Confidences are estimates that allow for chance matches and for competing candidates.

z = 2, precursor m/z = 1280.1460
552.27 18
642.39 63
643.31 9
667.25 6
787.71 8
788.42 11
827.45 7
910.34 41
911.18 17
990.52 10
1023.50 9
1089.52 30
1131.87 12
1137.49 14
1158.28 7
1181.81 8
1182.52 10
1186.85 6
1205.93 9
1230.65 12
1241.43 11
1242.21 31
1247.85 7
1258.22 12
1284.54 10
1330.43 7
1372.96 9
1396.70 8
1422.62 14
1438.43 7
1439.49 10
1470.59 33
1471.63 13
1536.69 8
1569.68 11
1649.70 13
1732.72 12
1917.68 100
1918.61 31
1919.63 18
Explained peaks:
552.27 → y4
667.25 → y5 +D
910.34 → y8 +GSV
1023.50 → y9 +I
1137.49 → y10 +N
1284.54 → y11 +F
1470.59 → y12 +W
1569.68 → y13 +V
1732.72 → y14 +Y
1917.68 → y16 +GQ
642.39 → b4
827.45 → b6 +GQ
990.52 → b7 +Y
1089.52 → b8 +V
1422.62 → b10 +WF
1536.69 → b11 +N
1649.70 → b12 +I
643.31 → b4 13C
911.18 → y8 13C
1471.63 → y12 13C
1918.61 → y16 13C
Call: [+229.1629]-TPVDGQYVWFNIGSVDTFER (0.99)
Chemical formula: C115[13C]4H172N27[15N]O35
Calculated mass: 2558.2644 Da
Precursor mass error: +5.1 ppm
Backbone bonds with an ion: 10 of 19
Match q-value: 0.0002
From protein: Mitochondrial inner membrane m-AAA protease component AFG3L2 (Afg3l2, Q8JZQ2)
Location: 204-223
Protein's organism: Mus musculus
Measured neutral mass: 2558.277 Da
Order not shown by the fragments: T1-D4, G5-Q6, G13-V15, T17-R20

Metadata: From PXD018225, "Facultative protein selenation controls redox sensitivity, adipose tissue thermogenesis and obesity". Sample species: Mus musculus. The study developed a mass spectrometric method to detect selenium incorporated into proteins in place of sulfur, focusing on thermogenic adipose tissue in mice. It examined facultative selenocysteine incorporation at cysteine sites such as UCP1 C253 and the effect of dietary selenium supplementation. Digest: trypsin. MS instrument: LTQ Orbitrap Velos | fragmentation: CID. MS2 resolution: low (0.5 m/z tolerance).